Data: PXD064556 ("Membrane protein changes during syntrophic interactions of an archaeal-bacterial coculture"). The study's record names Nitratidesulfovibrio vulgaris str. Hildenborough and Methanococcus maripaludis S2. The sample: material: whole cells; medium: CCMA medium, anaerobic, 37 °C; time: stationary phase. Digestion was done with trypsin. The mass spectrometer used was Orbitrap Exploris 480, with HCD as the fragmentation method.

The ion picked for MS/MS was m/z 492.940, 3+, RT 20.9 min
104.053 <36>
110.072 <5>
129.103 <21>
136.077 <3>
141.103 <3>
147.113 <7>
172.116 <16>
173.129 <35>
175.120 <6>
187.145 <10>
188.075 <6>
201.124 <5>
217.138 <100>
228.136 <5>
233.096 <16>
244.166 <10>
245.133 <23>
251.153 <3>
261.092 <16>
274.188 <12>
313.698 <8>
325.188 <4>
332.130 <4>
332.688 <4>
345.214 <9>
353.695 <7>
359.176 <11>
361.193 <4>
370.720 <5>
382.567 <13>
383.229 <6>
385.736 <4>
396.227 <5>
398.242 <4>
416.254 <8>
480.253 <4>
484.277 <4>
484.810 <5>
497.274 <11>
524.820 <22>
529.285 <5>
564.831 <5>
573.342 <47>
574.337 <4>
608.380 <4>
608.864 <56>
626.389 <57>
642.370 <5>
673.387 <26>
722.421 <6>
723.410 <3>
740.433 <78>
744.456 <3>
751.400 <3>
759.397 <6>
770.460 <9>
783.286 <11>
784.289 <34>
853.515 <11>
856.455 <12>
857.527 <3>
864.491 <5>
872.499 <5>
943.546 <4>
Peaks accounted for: imm M at 104.05, y1 at 175.12, a2 at 233.10, b2 at 261.09, y2 at 274.19, b3 at 332.13, y10(3+) at 382.57, y9(2+) at 524.82, b10-NH3(2+) at 529.29, y10-NH3(2+) at 564.83, y10(2+) at 573.34, y11(2+) at 608.86, y12(2+) at 673.39
Peptide call: MEAPPVPRPVEVR (secure, 99%)
PTMs: none
Chemical formula: C65H109N19O18S
Explained intensity: 30%
Backbone bonds with an ion: 6 of 12
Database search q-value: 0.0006
Protein match: Formate dehydrogenase accessory protein FdhD, putative (DVU_0578, Q72EK0)
Location: 1-13
Protein's organism: Nitratidesulfovibrio vulgaris
Observed mass: 1475.798 Da
Order not shown by the fragments: P5-E11
Another precursor seems to contribute: MINPIATPK (2+, m/z 492.78): y1 at 147.11, y2 at 244.17, b2 at 245.13, y3 at 345.21, b3 at 359.18, y4 at 416.25, y6 at 626.39, y7 at 740.43, y8 at 853.52